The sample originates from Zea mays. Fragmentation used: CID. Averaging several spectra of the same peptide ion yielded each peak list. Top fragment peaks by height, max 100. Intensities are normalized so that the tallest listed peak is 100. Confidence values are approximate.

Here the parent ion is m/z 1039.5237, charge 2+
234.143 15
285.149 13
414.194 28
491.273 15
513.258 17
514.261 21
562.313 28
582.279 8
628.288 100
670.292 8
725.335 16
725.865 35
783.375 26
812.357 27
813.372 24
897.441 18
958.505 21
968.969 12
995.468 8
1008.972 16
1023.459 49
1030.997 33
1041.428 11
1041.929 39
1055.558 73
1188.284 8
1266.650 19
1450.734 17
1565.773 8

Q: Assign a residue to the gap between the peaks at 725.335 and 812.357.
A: With a residue mass of 87.032, serine (S) matches the gap of 87.022.

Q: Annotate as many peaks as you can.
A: 234.143 -> y2 | 491.273 -> y5 | 562.313 -> y6 | 958.505 -> y10 | 1055.558 -> y11 | 1266.650 -> y13 | 1450.734 -> y15 | 725.865 -> y15^2+ | 1565.773 -> y16 | 783.375 -> y16^2+ | 897.441 -> y18^2+ | 285.149 -> b4 | 414.194 -> b5 | 513.258 -> b6 | 628.288 -> b7 | 725.335 -> b8 | 812.357 -> b9 | 1023.459 -> b11 | 995.468 -> y21-17^2+ | 1030.997 -> p-17^2+ | 813.372 -> b9 isotope

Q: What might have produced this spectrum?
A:
* AAAAEVDPSPNPPPTTASGLSK (confident, 99%)

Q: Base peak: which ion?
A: The signal at m/z 628.288 is annotated b7: the first 7 residues (AAAAEVD), charge 1+.

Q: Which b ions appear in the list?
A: b4, b5, b6, b7, b8, b9 and b11.

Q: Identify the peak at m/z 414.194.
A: m/z 414.194 is due to b5, that is, the first 5 residues (AAAAE), charge 1+.